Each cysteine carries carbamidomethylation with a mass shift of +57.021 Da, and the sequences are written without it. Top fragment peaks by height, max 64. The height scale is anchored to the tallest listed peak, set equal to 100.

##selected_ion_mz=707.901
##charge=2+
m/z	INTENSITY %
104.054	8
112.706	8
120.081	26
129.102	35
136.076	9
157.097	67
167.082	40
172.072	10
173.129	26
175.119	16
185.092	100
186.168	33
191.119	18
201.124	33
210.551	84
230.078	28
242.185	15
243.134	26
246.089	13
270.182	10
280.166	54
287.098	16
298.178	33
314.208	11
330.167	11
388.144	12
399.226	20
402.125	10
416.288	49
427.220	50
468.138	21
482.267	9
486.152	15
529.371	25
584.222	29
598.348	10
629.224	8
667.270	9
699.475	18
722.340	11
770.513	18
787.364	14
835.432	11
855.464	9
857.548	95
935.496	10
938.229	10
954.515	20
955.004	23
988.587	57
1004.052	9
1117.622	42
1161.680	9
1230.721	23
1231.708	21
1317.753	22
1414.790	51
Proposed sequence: PSLEMSAAVLGVLK (99%)
Elemental formula: C63H111N15O19S
Theoretical neutral mass: 1413.7901 Da
Intensity explained: 61%
Cleavages seen: 10 of 13
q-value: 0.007
Precursor neutral mass: 1413.787 Da
Marked peaks: 104.054: immonium M; 129.102: y1-H2O; 157.097: a2; 167.082: b2-H2O; 173.129: int. SL-CO; 185.092: b2; 201.124: int. SL; 242.185: y2-H2O; 243.134: int. LE; 270.182: a3; 280.166: b3-H2O; 298.178: b3; 330.167: int. SLE; 399.226: a4; 416.288: y4; 427.220: b4; 529.371: y5; 699.475: y7; 770.513: y8; 787.364: b8; 857.548: y9; 988.587: y10; 1117.622: y11; 1230.721: y12; 1317.753: y13

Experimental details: Sample: Bacillus subtilis subsp. subtilis str. 168. The sample: strain: 168. Digest: trypsin. These spectra were measured on Q Exactive.